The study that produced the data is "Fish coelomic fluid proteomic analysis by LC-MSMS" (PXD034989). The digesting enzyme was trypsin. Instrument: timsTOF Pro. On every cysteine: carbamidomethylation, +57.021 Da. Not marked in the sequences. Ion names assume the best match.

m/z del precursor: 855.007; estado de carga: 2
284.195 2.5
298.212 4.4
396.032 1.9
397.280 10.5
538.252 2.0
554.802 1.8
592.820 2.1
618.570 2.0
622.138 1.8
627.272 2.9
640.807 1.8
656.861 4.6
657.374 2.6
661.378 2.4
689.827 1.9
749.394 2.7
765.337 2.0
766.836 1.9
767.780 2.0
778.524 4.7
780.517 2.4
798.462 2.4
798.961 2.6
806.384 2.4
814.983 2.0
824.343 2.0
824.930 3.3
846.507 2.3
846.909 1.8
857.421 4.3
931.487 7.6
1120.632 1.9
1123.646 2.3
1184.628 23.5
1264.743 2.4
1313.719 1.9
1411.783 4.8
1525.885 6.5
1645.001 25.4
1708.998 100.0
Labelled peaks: {"931.487": "y(8)", "1184.628": "y(11) +PGV", "592.820": "y(11)(2+)", "656.861": "y(12)(2+) +K", "1411.783": "y(13) +V", "798.462": "y(15)(2+) +AI", "298.212": "b(3) +IAI", "397.280": "b(4) +V", "778.524": "b(8)", "1264.743": "b(12)", "1120.632": "y(11)-CH4SO", "1708.998": "parent", "284.195": "internal-AIV", "798.961": "y(15)(2+) 13C"}
Proposed peptides:
1. IAIVKPGVPM(+15.99)EIALNK (prob. 0.90)
Elemental formula: C78H137N19O21S; Matched intensity: 67%; Bond coverage: 6 of 15; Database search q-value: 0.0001; Residues the ladder does not order: A2-I3, P6-V8, P9-I12, A13-K16